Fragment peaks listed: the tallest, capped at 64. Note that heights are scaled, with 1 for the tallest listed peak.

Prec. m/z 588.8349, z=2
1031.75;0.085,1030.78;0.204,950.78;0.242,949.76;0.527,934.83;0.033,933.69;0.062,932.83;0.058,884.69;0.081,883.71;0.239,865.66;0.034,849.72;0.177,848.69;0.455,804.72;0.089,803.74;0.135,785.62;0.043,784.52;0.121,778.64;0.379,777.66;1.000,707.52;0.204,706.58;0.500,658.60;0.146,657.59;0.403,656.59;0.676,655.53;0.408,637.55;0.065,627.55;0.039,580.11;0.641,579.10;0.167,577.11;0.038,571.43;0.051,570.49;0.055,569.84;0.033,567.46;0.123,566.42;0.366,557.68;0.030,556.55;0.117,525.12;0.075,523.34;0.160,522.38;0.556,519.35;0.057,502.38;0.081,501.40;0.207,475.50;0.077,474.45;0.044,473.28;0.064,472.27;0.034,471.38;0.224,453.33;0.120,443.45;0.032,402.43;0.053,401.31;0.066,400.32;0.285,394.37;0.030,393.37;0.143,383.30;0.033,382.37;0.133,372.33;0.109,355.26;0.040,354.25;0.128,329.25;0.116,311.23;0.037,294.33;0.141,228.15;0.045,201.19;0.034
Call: AGVTAALAEVFK
Estimated probability: 0.99
Mods: none | Matched intensity: 75% | Bonds covered: 9 of 11 | Measured neutral mass: 1175.655 Da
Annotated peaks:
m/z 777.66: y7
m/z 580.11: precursor-18^2
m/z 522.38: y4
m/z 949.76: y9
m/z 706.58: y6
m/z 848.69: y8
m/z 655.53: b8
m/z 778.64: y7 isotope
m/z 566.42: b7-18
m/z 400.32: b5
m/z 950.78: y9 isotope
m/z 883.71: b10
m/z 471.38: b6
m/z 1030.78: b11
m/z 707.52: y6 isotope
m/z 849.72: y8 isotope
m/z 523.34: y4 isotope
m/z 393.37: y3
m/z 294.33: y2
m/z 382.37: b5-18
m/z 567.46: b7-18 isotope
m/z 784.52: b9
m/z 453.33: b6-18
m/z 329.25: b4
m/z 372.33: a5
m/z 1031.75: b11 isotope
m/z 884.69: b10 isotope
m/z 475.50: y9^2
m/z 525.12: y10^2
m/z 401.31: b5 isotope
m/z 637.55: b8-18
m/z 228.15: b3
m/z 785.62: b9 isotope
m/z 627.55: a8
m/z 311.23: b4-18
m/z 472.27: b6 isotope
m/z 865.66: b10-18
m/z 383.30: b5-18 isotope
m/z 443.45: a6
m/z 394.37: y3 isotope

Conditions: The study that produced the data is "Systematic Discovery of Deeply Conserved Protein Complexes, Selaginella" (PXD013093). Sample origin: Selaginella moellendorffii. The sample: run type: fraction series; material: green tissue; extract: native protein extract, size exclusion chromatography; fraction: SEC fraction 03. The digest was prepared with trypsin. For these measurements the instrument was Orbitrap Fusion Lumos. Expect fragment mass errors of up to 0.5 m/z.